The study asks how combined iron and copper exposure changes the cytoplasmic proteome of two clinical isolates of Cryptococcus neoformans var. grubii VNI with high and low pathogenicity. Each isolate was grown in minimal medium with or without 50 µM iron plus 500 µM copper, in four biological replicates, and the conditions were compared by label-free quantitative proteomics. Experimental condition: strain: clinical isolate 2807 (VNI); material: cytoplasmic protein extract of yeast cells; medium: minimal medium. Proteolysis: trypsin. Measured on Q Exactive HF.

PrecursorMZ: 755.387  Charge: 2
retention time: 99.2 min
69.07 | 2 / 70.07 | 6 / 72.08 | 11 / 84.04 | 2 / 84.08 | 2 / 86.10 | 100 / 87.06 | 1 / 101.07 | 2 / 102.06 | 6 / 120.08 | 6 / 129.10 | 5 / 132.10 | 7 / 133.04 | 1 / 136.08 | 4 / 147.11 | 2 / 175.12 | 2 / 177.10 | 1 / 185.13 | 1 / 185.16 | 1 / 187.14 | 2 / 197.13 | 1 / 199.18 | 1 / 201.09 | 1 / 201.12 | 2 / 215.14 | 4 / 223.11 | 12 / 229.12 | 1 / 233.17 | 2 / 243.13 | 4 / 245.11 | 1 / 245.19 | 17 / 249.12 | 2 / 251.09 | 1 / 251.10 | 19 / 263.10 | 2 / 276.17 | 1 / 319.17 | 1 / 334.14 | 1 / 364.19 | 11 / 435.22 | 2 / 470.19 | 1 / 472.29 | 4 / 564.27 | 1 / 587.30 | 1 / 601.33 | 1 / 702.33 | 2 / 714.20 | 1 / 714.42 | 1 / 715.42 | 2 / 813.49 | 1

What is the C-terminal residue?
L/I, leucine or isoleucine.

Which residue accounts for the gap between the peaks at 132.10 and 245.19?
The difference is 113.09, which corresponds to leucine or isoleucine (L/I), residue mass 113.08.

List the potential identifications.
SYLAEDTKDIEIL - 98%

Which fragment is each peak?
84.04 → E-H2O immonium
84.08 → K-NH3 immonium
86.10 → L/I immonium
102.06 → E immonium
132.10 → y1
136.08 → Y immonium
185.13 → LA internal
201.09 → AE internal
201.12 → DI-CO internal
215.14 → IE-CO internal
223.11 → a2
229.12 → DI internal
243.13 → IE internal
245.19 → y2
251.10 → b2
364.19 → b3
435.22 → b4
564.27 → b5

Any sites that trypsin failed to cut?
Yes, 1: after K8.

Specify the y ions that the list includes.
y1 and y2.

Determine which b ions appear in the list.
b2, b3, b4 and b5.

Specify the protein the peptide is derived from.
Glutaredoxin (CNAG_01005, J9VKY5), residues 76 to 88.